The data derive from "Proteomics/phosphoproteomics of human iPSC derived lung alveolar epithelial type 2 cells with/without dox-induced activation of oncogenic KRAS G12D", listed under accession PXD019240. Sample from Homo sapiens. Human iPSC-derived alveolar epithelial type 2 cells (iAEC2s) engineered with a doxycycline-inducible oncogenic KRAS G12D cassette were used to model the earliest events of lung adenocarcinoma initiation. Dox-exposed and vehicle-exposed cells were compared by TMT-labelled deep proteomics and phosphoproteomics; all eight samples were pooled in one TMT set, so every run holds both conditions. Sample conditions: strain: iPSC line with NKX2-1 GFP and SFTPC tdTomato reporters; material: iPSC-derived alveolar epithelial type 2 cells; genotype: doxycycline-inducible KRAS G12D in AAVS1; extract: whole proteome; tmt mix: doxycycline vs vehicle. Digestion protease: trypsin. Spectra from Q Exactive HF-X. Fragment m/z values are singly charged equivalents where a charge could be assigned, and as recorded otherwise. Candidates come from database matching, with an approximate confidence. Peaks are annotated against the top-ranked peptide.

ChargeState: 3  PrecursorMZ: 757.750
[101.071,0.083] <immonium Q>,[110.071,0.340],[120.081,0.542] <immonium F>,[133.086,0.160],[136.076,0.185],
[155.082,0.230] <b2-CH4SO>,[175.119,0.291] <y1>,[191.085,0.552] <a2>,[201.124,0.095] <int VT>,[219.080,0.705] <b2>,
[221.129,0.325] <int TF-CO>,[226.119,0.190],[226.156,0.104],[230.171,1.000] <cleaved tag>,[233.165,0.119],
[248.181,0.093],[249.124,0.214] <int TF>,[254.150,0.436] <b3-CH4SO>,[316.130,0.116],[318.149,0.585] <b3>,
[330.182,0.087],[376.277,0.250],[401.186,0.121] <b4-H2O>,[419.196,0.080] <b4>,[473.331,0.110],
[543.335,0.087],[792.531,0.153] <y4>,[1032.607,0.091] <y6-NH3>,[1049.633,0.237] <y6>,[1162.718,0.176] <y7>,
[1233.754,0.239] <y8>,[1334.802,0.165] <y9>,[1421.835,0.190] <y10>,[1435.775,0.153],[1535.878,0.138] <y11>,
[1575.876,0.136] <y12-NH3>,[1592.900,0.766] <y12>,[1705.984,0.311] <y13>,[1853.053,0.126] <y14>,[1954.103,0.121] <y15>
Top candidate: M[Oxidation]AVTFIGNSTAIQELFK[TMT6plex]R (confidence 99%)
Molecular formula: C99[13C]4H168N25[15N]O29S
Matched intensity: 80%
Protein match: Tubulin beta chain (TUBB, P07437)
Residues whose order the peaks leave open: M1-A2, Q13-E14, L15-K17